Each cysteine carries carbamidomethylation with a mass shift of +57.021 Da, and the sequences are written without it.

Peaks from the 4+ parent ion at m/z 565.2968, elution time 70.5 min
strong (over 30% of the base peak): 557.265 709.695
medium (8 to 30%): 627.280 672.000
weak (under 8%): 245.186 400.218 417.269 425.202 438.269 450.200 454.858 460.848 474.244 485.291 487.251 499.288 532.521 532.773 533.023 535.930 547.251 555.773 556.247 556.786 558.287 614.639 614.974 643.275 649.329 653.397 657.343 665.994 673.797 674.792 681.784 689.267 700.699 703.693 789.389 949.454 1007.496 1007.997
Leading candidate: LEKRYSDEVGIEDAVHTALL
Conf.: uncertain
Fragment assignments:
b19+++: 709.695
b18+++: 672.000
b18++ M+1: 1007.997
b18++: 1007.496
b16+++ M+1: 614.974
b14+++: 535.930
y2: 245.186
b16+++: 614.639
y6: 653.397
y4: 417.269

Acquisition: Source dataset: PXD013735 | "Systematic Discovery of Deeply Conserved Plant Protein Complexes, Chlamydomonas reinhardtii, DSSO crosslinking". Taxon: Chlamydomonas reinhardtii. Sample details: run type: fraction series; strain: UTEX 90; material: whole-cell native extract; treatment: DSSO crosslinking (0.5 mM, 1 hour); extract: size exclusion chromatography fraction of native extract; fraction: SEC fraction 16. The enzyme used for digestion was chymotrypsin. How were the spectra acquired? On Orbitrap Fusion Lumos, using CID.